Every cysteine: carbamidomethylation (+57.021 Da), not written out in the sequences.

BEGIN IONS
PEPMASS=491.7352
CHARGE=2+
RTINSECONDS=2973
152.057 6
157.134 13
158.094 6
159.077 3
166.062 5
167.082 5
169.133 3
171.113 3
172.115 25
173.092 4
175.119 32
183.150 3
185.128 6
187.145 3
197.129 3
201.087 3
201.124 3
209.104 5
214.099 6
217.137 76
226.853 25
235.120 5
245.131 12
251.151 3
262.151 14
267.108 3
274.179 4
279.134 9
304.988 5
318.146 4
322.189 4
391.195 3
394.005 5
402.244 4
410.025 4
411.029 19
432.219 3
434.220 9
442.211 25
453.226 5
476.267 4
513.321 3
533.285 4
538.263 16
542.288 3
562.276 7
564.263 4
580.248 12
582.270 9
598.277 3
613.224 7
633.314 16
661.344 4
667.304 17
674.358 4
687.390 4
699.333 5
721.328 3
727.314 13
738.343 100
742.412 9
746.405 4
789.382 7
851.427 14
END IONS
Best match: MIAEFESR, secure, 99%
Modified residues: none
Matched intensity: 49%
Protein match: Uncharacterized protein YfcL (yfcL, P64541)
Stretches of unproven order: none
Matched peaks: 157.134 int IA-CO; 158.094 y1-NH3; 173.092 int AE-CO; 175.119 y1; 185.128 int IA; 201.087 int AE; 217.137 a2; 245.131 b2; 262.151 y2; 391.195 y3; 538.263 y4; 667.304 y5; 721.328 b6; 738.343 y6; 851.427 y7

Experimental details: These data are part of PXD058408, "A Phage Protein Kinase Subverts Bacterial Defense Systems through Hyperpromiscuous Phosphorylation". Biological source: Escherichia coli. Recorded for this sample: material: cells. The proteins underwent trypsin digestion. Ions fragmented via HCD.